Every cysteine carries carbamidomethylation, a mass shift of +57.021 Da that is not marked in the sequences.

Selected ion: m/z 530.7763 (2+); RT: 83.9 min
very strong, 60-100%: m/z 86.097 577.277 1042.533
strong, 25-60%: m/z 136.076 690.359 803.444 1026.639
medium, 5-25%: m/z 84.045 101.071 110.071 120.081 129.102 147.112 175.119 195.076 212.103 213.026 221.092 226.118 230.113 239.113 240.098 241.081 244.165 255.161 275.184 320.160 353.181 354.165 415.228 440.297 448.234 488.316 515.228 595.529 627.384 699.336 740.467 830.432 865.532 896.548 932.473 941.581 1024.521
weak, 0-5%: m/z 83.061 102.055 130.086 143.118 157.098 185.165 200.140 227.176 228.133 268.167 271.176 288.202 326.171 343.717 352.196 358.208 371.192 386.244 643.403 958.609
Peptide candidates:
- QELLECIR: 99%
Theoretical neutral mass: 1059.5383 Da; Error: -0.2 ppm; Explained intensity: 47%; Cleavages seen: 6 of 7; From protein: Branched-chain-amino-acid aminotransferase, mitochondrial (Bcat2, O35854); Species: Rattus norvegicus; Observed mass: 1059.538 Da
Identified fragments: immonium L/I at 86.097, y4 at 577.277, y5 at 690.359, y6 at 803.444, y3 at 448.234, immonium E-18 at 84.045, b2-18 at 240.098, y1 at 175.119, a1 at 101.071, a2 at 230.113, b2-17 at 241.081, b3-17 at 354.165, b3-18 at 353.181, immonium E at 102.055, y2 at 288.202, internal-LL at 227.176, y2-17 at 271.176, b3 at 371.192

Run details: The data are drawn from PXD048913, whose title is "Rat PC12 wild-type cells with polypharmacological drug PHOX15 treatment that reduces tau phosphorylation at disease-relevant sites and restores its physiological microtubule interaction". Taxon: Rattus norvegicus. Enzymatic digestion was performed using trypsin. Spectra from Q Exactive.